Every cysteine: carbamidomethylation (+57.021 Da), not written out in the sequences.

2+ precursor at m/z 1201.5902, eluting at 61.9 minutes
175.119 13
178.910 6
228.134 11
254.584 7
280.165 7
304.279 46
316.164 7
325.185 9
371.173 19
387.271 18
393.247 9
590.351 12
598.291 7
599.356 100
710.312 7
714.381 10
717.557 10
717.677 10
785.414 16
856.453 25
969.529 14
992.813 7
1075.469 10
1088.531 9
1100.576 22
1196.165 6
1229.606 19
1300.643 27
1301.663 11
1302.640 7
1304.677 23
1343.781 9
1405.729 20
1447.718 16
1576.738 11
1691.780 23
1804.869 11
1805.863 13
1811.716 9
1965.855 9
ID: INPLCLDEFAEMLAADPDLVR
Confidence in the match: firm
Formula: C105H168N26O34S2
Error: +0.0 ppm
Share of listed intensity explained: 61%
Backbone bonds with an ion: 16 of 20
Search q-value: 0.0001
Source protein: V-type proton ATPase subunit H (TGGT1_208590, S7UIP4)
Precursor neutral mass: 2401.166 Da
Assigned peaks: 175.119 -> y1 | 228.134 -> b2 | 325.185 -> b3 | 371.173 -> internal PLC | 387.271 -> y3 | 598.291 -> b5 | 599.356 -> y5 | 714.381 -> y6 | 785.414 -> y7 | 856.453 -> y8 | 969.529 -> y9 | 1100.576 -> y10 | 1229.606 -> y11 | 1300.643 -> y12 | 1447.718 -> y13 | 1576.738 -> y14 | 1691.780 -> y15 | 1804.869 -> y16 | 1805.863 -> y16 M+1

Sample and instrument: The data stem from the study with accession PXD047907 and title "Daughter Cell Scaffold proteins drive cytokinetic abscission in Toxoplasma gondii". The origin of the sample is Toxoplasma gondii GT1. Protease for the digest: trypsin. What were the spectra measured on? Q Exactive.